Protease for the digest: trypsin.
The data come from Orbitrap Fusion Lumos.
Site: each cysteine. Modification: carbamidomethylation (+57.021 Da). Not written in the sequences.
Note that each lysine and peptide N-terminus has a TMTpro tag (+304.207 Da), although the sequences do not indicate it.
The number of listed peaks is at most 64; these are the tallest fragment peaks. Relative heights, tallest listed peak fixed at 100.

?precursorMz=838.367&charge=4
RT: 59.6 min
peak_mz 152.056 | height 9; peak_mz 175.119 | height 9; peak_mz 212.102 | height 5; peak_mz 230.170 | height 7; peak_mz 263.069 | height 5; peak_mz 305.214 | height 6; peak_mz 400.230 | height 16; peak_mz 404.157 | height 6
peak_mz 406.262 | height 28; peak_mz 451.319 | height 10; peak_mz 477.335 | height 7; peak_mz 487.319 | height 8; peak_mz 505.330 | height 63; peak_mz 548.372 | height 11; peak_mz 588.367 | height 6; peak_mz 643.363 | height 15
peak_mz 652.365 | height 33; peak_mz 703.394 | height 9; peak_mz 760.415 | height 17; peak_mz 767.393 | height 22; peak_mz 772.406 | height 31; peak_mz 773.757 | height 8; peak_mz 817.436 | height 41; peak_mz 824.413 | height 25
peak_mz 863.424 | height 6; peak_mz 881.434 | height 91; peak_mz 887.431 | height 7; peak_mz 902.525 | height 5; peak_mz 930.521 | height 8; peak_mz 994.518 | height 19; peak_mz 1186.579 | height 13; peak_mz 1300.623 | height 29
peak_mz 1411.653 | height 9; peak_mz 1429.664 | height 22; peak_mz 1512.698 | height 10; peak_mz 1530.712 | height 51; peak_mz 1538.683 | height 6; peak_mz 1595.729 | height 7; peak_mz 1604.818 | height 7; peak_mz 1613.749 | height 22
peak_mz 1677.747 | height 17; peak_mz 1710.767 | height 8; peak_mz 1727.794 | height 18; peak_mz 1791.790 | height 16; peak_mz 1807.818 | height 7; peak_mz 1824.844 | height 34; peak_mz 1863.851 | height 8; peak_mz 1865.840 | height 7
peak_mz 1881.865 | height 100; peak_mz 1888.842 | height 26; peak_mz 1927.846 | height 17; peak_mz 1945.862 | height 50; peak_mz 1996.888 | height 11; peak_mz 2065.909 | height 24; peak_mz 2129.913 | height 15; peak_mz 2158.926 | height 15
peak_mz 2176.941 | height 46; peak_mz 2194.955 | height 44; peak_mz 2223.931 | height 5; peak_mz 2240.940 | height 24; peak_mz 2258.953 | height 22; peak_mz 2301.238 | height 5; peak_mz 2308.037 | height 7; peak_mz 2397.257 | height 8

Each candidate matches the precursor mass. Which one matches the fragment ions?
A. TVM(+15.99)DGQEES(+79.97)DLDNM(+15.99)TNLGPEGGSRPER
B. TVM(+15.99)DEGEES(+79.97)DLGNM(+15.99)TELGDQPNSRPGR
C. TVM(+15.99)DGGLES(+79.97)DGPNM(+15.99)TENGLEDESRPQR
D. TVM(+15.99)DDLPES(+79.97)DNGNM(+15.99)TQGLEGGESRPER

Option C: TVM(+15.99)DGGLES(+79.97)DGPNM(+15.99)TENGLEDESRPQR. Matched b and y fragment ions: 7 for A, 5 for B, 20 for C and 7 for D.

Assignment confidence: 0.85
Runners-up: TVM(+15.99)DGGLESDGPNM(+15.99)T(+79.97)ENGLEDESRPQR (0.10)
Explained peaks, taking the likeliest candidate: y1 at 175.119, int PN at 212.102, int M(+15.99)D at 263.069, whole tag at 305.214, y3 at 400.230, b1 at 406.262, a2 at 477.335, b2-H2O at 487.319, b2 at 505.330, b3-CH4SO at 588.367, y5 at 643.363, b3 at 652.365, b4-CH4SO at 703.394, b5-CH4SO at 760.415, b4 at 767.393, y6 at 772.406, b6-CH4SO at 817.436, b5 at 824.413, b6-H2O at 863.424, b6 at 881.434, y7 at 887.431, b7-CH4SO at 930.521, b7 at 994.518, y10 at 1186.579, y11 at 1300.623, y12-H2O at 1411.653, y12 at 1429.664, y13-H2O at 1512.698, y13 at 1530.712, y14-CH4SO at 1613.749, y14 at 1677.747, y15-CH4SO at 1727.794, y15 at 1791.790, y16-CH4SO at 1824.844, y17-CH4SO at 1881.865, y16 at 1888.842, y17-H2O at 1927.846, y17 at 1945.862, y18-CH4SO at 1996.888, y19-H3PO4 at 2129.913, y20-H3PO4 at 2258.953